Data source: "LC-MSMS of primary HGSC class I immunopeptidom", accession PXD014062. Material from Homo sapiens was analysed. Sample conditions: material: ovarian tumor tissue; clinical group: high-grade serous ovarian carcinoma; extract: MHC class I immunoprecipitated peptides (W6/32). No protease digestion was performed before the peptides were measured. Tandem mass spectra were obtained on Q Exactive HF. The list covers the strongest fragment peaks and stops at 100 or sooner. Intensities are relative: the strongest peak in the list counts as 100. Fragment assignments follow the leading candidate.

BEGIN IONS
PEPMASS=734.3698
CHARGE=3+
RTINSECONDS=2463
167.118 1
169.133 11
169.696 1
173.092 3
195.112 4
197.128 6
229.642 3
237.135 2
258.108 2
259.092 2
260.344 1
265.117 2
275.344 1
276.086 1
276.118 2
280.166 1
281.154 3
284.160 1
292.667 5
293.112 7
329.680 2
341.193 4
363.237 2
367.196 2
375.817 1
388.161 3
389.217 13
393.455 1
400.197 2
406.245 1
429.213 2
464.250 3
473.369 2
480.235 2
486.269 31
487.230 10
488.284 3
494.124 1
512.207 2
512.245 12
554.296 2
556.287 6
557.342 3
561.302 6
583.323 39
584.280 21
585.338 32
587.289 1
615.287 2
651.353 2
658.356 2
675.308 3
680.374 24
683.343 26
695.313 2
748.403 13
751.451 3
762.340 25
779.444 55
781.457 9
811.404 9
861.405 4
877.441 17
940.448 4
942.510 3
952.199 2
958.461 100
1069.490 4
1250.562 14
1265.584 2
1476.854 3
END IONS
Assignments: b2+ at 173.092, y2-H2O+ at 258.108, y2-NH3+ at 259.092, y2+ at 276.118, PVS internal at 284.160, b4+ at 367.196, SYH internal at 388.161, PPPP internal at 389.217, YHV internal at 400.197, b5+ at 464.250, PPPPP internal at 486.269, VSYH internal at 487.230, PPPPV internal at 488.284, y4+ at 512.245, PPPVY internal at 554.296, b6+ at 561.302, PPPPPP internal at 583.323, PVSYH internal at 584.280, PPPPPV internal at 585.338, PPPPVY internal at 651.353, b7+ at 658.356, y5+ at 675.308, PPPVYE internal at 683.343, y6+ at 762.340, y7+ at 861.405, y8-H2O+ at 940.448, y8+ at 958.461, y9-H2O+ at 1069.490, y10+ at 1250.562
Top hit: TAPPPPPPPVYEPVSYHVQE, probability 99%
Modified residues: none
Chemical formula: C104H149N23O30
Calculated mass: 2200.0841 Da
Error: +1.6 ppm
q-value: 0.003
Organism: Homo sapiens
Order taken from the database: T1-A2, P8-V10, Y11-E12, H17-V18, Q19-E20